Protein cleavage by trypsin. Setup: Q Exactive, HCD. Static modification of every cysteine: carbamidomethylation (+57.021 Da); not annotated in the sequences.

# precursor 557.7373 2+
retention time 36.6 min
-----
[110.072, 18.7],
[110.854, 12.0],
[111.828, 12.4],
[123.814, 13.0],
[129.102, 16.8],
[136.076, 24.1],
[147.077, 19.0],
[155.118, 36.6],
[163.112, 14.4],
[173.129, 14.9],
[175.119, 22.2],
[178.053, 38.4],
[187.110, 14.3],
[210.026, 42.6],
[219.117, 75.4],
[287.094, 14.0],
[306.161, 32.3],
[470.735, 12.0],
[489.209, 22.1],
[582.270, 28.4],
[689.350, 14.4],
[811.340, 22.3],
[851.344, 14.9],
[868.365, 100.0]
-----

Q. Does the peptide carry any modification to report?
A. Yes, the peptide bears oxidation on M1.

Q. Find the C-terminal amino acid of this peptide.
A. R = arginine.

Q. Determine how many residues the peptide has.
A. Number of residues: 9.

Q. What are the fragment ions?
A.
| m/z | ion |
|---|---|
| 175.119 | y1 |
| 219.117 | a2 |
| 306.161 | y2 |
| 582.270 | y4 |
| 811.340 | y6 |
| 868.365 | y7 |

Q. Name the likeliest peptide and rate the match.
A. M(+15.99)VGNDFEMR
How sure: secure, 99%

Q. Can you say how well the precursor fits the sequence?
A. The calculated value is m/z 557.7364, and the resulting error is +1.6 ppm.

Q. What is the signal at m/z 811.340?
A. Peak at m/z 811.340, assigned y6: the last 6 residues (NDFEMR), charge 1+.

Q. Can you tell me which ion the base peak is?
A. The peak at m/z 868.365 is the ion y7, which here means the last 7 residues (GNDFEMR), charge 1+.

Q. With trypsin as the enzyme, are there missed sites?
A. None.